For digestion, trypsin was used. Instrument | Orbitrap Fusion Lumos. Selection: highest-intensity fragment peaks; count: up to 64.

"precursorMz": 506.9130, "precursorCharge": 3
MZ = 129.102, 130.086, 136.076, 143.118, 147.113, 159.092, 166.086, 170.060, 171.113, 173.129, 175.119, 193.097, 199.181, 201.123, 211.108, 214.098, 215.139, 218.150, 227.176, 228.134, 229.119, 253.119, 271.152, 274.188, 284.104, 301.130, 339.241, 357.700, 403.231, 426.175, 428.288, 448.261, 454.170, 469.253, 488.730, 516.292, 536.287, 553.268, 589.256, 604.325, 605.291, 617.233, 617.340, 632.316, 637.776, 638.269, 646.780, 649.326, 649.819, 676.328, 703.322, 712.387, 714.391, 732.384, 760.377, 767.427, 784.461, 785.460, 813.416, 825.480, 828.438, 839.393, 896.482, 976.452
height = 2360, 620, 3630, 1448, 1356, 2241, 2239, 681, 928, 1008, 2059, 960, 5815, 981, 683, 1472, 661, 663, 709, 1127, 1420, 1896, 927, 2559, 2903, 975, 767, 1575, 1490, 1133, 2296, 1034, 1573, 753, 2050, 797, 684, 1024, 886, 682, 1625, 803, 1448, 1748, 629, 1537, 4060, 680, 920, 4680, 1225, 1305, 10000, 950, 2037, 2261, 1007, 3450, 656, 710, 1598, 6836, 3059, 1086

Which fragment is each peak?
175.119 [y1 +R] | 274.188 [y2 +V] | 403.231 [y3 +E] | 605.291 [y5 +SD] | 676.328 [y6 +A] | 839.393 [y7 +Y] | 976.452 [y8 +H] | 488.730 [y8(2+)] | 646.780 [y11(2+) +DSN] | 703.322 [y12(2+) +I] | 227.176 [b2 +LI] | 637.776 [y11-18(2+)] | 638.269 [y11-17(2+)] | 199.181 [a2] | 454.170 [internal DSNH] | 136.076 [imm Y]

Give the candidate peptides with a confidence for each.
LIDSNHYASDEVR 99%

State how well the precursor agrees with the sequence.
+4.0 ppm, based on a calculated m/z of 506.9110.

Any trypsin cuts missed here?
There are none.

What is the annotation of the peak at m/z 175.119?
The peak at m/z 175.119 comes from y1, that is, the last residue (R), charge 1+.